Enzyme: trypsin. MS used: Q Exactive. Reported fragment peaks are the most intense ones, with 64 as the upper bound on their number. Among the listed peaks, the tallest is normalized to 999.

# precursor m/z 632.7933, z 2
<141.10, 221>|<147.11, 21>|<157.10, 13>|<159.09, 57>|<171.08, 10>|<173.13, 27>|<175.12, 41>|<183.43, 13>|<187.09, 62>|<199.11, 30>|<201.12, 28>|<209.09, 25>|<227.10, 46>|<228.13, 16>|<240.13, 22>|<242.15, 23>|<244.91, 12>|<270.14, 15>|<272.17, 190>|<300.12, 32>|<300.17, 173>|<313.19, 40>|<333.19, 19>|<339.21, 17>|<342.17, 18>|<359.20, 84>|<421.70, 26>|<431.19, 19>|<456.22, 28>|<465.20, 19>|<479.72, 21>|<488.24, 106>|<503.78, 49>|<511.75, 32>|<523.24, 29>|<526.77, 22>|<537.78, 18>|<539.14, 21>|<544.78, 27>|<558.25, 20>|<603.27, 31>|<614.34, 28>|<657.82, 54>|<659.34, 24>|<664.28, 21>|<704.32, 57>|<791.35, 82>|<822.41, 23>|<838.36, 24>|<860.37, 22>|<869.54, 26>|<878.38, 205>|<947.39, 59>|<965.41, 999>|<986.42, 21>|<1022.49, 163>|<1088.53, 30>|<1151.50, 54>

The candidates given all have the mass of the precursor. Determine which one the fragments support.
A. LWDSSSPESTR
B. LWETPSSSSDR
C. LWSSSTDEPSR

Answer: C
How many b and y ions match? 4 for A, 4 for B and 10 for C.

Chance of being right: 0.99
Annotation: y1 = 175.12, y3 = 359.20, y4 = 488.24, y5 = 603.27, y6 = 704.32, y7 = 791.35, y8 = 878.38, y9 = 965.41, y10 = 1151.50, b2 = 300.17, y3-NH3 = 342.17, y8-H2O = 860.37, b4-H2O = 456.22, a2 = 272.17, int(EP-CO) = 199.11, int(EP-H2O) = 209.09, int(EP) = 227.10, imm(W) = 159.09